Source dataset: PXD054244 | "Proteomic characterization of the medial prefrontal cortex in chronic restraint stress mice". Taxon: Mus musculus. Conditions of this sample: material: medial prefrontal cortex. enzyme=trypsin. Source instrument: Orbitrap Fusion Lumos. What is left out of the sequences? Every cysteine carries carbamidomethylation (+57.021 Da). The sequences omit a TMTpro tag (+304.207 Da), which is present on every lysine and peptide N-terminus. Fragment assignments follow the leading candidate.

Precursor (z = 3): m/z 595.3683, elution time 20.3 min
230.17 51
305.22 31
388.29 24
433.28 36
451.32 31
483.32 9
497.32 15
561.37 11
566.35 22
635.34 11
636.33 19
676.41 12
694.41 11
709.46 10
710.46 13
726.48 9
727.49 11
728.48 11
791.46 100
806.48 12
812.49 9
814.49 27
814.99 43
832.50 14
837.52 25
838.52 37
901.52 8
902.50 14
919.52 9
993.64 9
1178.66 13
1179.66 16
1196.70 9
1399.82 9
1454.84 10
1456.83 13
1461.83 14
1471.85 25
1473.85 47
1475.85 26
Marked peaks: y1 = 451.32; y2 = 566.35; y3 = 694.41; y4 = 791.46; y5 = 919.52; b1 = 433.28; b3 = 993.64; b3 2+ = 497.32; y5-H2O = 901.52; y5-NH3 = 902.50; whole tag = 305.22
What it could be:
* QKQPQDK 0.99
Modified residues: only the fixed ones
Formula: C60[13C]21H137N15[15N]6O22
Calculated mass: 1783.0774 Da
Precursor error: +3.2 ppm
Bond coverage: 6 of 6
Taxon: Mus musculus
Measured neutral mass: 1783.083 Da
Residues whose order the peaks leave open: none